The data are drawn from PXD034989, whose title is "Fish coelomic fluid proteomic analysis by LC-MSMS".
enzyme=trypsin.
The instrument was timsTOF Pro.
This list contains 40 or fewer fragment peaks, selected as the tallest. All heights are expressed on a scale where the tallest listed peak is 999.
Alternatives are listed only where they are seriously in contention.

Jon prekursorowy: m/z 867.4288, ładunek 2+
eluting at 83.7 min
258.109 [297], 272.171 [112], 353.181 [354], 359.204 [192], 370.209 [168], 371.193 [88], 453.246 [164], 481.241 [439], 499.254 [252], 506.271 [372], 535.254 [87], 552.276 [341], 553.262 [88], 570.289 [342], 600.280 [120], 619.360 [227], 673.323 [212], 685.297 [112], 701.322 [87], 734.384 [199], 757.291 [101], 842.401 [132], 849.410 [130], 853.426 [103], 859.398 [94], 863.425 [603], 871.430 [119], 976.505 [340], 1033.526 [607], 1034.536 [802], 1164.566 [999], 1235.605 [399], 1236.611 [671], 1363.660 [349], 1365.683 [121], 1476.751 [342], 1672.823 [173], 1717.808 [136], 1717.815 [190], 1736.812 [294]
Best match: EQLQAMGLEDLFSPR - toss-up; alternatively EQLQAMGLEDIFSPR - toss-up
These differ only by I and L, which have the same mass.
Marked peaks, assuming the first:
m/z 1164.566: y10
m/z 1033.526: y9
m/z 863.425: y7
m/z 481.241: b4-H2O
m/z 1235.605: y11
m/z 506.271: y4
m/z 353.181: b3-H2O
m/z 1363.660: y12
m/z 570.289: b5
m/z 1476.751: y13
m/z 552.276: b5-H2O
m/z 976.505: y8
m/z 258.109: b2
m/z 499.254: b4
m/z 619.360: y5
m/z 673.323: y12-H2O^2
m/z 734.384: y6
m/z 359.204: y3
m/z 370.209: int QLQ
m/z 871.430: b8
m/z 272.171: y2
m/z 853.426: b8-H2O
m/z 371.193: b3
m/z 553.262: b5-NH3
m/z 701.322: b6